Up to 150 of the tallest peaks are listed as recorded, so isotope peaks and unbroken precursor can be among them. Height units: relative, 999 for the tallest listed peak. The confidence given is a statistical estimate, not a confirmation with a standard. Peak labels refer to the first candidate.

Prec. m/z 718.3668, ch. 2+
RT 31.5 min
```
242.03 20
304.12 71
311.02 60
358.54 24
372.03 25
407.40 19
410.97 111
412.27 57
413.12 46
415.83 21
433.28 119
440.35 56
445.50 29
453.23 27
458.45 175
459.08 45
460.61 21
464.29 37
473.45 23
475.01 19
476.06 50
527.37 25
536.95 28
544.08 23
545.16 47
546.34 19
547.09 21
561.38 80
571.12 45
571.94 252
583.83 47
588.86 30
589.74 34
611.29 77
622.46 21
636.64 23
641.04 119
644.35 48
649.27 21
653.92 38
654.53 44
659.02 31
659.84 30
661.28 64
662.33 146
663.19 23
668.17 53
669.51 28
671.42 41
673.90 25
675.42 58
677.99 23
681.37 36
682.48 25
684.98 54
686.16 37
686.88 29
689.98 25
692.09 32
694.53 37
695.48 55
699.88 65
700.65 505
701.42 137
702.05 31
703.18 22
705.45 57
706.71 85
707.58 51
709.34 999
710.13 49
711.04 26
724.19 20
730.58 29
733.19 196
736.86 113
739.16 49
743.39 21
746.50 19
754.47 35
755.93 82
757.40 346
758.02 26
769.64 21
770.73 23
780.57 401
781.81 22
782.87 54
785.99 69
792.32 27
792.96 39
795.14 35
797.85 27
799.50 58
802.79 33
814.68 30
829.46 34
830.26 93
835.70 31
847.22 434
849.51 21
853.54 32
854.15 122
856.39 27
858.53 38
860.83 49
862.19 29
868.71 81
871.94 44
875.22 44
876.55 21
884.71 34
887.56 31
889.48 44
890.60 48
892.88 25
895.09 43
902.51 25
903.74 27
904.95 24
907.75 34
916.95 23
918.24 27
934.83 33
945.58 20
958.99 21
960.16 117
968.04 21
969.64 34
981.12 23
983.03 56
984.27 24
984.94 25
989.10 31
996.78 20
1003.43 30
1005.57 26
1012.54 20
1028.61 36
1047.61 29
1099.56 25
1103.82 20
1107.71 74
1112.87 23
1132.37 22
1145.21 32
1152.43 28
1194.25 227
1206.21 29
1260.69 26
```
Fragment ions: 304.12 [y2 +ER] | 433.28 [y3 +E] | 662.33 [y5 +TQ] | 733.19 [y6 +A] | 847.22 [y7 +N] | 960.16 [y8 +L] | 1194.25 [y10 +SF] | 242.03 [b2 +QL] | 1003.43 [b9] | 830.26 [y7-17] | 458.45 [b4-18] | 757.40 [b7-17] | 709.34 [prec-18(2+)] | 663.19 [y5 iso1]
Proposed sequence: QLSFLNATQEER
ID confidence: very strong
Modifications: none; Formula: C61H98N18O22; Calculated mass: 1434.7103 Da; Precursor mass error: +6.1 ppm; Intensity explained: 32%; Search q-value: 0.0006; Species: Trichococcus patagoniensis; Observed mass: 1434.719 Da; Order taken from the database: Q1-L2, S3-F4, T8-Q9, E11-R12

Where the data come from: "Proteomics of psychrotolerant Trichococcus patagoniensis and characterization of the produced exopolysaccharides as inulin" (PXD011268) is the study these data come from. Species sampled: Trichococcus patagoniensis. Protease: trypsin. The spectra come from LTQ Orbitrap, and fragmentation was by CID. The fragment scans are low resolution (about ±0.5 m/z).